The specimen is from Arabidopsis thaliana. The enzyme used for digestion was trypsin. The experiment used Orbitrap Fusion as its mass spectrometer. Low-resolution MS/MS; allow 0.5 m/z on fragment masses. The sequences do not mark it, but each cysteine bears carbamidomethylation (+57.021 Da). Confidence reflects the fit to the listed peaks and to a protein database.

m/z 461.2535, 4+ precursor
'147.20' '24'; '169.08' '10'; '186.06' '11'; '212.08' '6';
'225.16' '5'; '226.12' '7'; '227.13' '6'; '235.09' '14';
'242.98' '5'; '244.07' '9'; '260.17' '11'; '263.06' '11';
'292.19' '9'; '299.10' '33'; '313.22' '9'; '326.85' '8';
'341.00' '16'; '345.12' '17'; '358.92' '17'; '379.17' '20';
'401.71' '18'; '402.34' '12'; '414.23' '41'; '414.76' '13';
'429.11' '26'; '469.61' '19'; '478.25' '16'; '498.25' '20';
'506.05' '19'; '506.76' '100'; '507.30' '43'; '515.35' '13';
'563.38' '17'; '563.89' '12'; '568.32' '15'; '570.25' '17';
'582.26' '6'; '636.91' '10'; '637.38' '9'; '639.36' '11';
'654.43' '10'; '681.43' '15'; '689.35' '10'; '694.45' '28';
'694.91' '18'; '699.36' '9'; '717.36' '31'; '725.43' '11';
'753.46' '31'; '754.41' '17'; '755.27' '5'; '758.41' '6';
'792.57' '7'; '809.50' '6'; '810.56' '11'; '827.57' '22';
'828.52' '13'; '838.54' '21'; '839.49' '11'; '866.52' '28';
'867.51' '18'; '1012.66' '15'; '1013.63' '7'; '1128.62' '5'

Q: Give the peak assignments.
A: y1 147.20, y2 260.17, a2 299.10, y3-H2O 313.22, y8²⁺ 414.23, y9²⁺ 478.25, y10²⁺ 506.76, y5 515.35, y11²⁺ 563.38, b4 570.25, y12²⁺ 636.91, y6-NH3 654.43, a5 689.35, y13²⁺ 694.45, b5-H2O 699.36, b5 717.36, y7-NH3 753.46, y7-NH3 isotope 754.41, y14²⁺ 758.41, y8-H2O 809.50, y8 827.57, y8 isotope 828.52, y10 1012.66, y10 isotope 1013.63

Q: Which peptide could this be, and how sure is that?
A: YYKDFLGQGVRPSALK
Confidence: secure
Other candidates: none

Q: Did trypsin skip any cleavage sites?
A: The peptide has 1, after K3.